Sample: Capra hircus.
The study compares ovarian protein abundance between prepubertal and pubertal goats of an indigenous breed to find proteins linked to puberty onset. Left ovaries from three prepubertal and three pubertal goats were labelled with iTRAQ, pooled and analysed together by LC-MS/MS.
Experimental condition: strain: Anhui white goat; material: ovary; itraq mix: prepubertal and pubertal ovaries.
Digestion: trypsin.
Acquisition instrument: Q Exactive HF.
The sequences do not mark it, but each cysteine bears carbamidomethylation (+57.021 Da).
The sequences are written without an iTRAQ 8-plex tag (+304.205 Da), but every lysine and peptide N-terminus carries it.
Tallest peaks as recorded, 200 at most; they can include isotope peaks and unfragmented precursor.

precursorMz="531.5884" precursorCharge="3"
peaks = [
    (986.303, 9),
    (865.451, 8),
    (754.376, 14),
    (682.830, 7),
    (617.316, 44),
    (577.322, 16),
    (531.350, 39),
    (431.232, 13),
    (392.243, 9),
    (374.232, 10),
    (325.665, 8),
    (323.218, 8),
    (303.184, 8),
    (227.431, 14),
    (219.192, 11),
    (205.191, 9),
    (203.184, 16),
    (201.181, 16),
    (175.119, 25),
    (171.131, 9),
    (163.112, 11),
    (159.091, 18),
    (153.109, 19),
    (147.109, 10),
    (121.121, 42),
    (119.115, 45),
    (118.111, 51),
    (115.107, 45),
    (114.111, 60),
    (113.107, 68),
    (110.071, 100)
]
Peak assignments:
175.119 → y1 +R
431.232 → y3 +QQ
617.316 → y4 +W
754.376 → y5 +H
392.243 → b1 +S
577.322 → b3 +AN
110.071 → H immonium
159.091 → W immonium
113.107 → reporter
114.111 → reporter
115.107 → reporter
118.111 → reporter
119.115 → reporter
121.121 → reporter
Top candidate: SANM(+15.99)DHWQQR, 0.99
Molecular formula: C59[13C]7H101N22[15N]O21S
Precursor mass error: -2.2 ppm
Share of listed intensity explained: 72%
Bond coverage: 6 of 9
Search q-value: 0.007
Protein: Methionine adenosyltransferase 2 subunit beta (MAT2B, A0A8C2QS84)
Taxon: Capra hircus
Precursor neutral mass: 1591.743 Da
Order not shown by the fragments: A2-N3, M4-D5